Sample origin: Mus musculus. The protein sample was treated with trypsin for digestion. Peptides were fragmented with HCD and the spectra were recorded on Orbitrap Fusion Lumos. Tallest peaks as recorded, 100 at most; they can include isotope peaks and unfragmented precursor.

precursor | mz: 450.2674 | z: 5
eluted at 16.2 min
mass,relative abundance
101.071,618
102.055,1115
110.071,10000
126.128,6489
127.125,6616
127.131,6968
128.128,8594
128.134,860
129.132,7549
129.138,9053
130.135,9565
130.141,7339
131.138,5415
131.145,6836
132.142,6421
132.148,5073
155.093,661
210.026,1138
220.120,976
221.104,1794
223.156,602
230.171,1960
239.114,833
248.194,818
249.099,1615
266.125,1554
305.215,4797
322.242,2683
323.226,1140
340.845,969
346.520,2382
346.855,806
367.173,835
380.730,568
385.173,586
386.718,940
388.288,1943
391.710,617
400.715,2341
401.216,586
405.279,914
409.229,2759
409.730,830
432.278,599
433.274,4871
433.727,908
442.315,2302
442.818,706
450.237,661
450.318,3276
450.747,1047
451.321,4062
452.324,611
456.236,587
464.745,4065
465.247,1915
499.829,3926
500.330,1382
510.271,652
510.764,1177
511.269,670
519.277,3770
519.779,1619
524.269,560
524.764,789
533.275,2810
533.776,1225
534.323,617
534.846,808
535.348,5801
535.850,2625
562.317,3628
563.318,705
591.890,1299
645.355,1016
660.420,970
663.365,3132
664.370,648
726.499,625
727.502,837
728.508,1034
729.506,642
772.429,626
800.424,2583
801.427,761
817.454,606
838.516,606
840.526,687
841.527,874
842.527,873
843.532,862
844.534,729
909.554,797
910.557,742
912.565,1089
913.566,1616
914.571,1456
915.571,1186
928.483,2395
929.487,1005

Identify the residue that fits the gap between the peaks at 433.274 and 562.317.
Gap of 129.043 observed, consistent with residue mass 129.043 for glutamate (E).

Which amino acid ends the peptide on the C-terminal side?
It is lysine (K).

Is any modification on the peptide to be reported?
Yes, the peptide bears a TMTpro tag on the N-terminus, a TMTpro tag on K10 and a TMTpro tag on K11.

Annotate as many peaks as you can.
442.32 = y2++, 499.83 = y3++, 535.35 = y4++, 591.89 = y5++, 660.42 = y6++, 433.27 = b1, 562.32 = b2, 663.37 = b3, 800.42 = b4, 400.72 = b4++, 928.48 = b5, 464.75 = b5++, 533.28 = b6++, 645.36 = b3-H2O, 391.71 = b4-H2O++, 456.24 = b5-NH3++, 524.27 = b6-H2O++, 524.76 = b6-NH3++, 405.28 = a1, 534.32 = a2, 772.43 = a4, 221.10 = int. TH-H2O, 239.11 = int. TH, 266.13 = int. HQ, 367.17 = int. THQ, 101.07 = imm(Q), 102.06 = imm(E), 110.07 = imm(H), 305.22 = intact tag, 126.13 = reporter ion, 127.13 = reporter ion, 127.13 = reporter ion, 128.13 = reporter ion, 128.13 = reporter ion, 129.13 = reporter ion, 129.14 = reporter ion, 130.14 = reporter ion, 130.14 = reporter ion, 131.14 = reporter ion, 131.15 = reporter ion, 132.14 = reporter ion, 132.15 = reporter ion, 401.22 = b4++ isotope, 442.82 = y2++ isotope, 465.25 = b5++ isotope, 500.33 = y3++ isotope, 533.78 = b6++ isotope, 535.85 = y4++ isotope, 563.32 = b2 isotope, 664.37 = b3 isotope, 801.43 = b4 isotope, 929.49 = b5 isotope

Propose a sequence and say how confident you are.
[+304.2071]-QETHQHLADK[+304.2071]K[+304.2071] (prob. 0.99)